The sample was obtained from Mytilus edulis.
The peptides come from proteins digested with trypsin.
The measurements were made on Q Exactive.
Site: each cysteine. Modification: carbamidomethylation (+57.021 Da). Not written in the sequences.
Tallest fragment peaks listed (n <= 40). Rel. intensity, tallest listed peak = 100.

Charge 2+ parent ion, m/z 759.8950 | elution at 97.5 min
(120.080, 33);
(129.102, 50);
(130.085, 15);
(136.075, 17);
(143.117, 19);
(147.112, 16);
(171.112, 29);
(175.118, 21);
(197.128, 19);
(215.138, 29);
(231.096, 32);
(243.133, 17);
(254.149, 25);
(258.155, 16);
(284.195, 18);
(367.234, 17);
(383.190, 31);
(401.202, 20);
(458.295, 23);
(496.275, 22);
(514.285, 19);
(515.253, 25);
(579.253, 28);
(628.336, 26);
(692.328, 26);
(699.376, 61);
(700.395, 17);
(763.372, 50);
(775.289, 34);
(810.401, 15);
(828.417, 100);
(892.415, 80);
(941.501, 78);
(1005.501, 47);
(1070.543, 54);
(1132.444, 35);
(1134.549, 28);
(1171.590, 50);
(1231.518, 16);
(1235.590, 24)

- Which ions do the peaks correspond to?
  175.12 y1, 579.25 y4, 692.33 y5, 763.37 y6, 892.42 y7, 1005.50 y8, 1134.55 y9, 1235.59 y10, 171.11 b2, 284.20 b3, 514.29 b5, 258.16 y2-64, 515.25 y4-64, 628.34 y5-64, 699.38 y6-64, 828.42 y7-64, 941.50 y8-64, 1070.54 y9-64, 1171.59 y10-64, 367.23 b4-18, 496.28 b5-18, 143.12 a2, 401.20 internal-GLTE

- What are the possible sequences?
  LGLTEIEAIQEM[Oxidation]R [almost certain, 99%]

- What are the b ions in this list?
  b2, b3 and b5.

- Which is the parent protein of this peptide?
  E2.7.3.3 (MEDL_52161, A0A8S3U7C5), residues 323 to 335.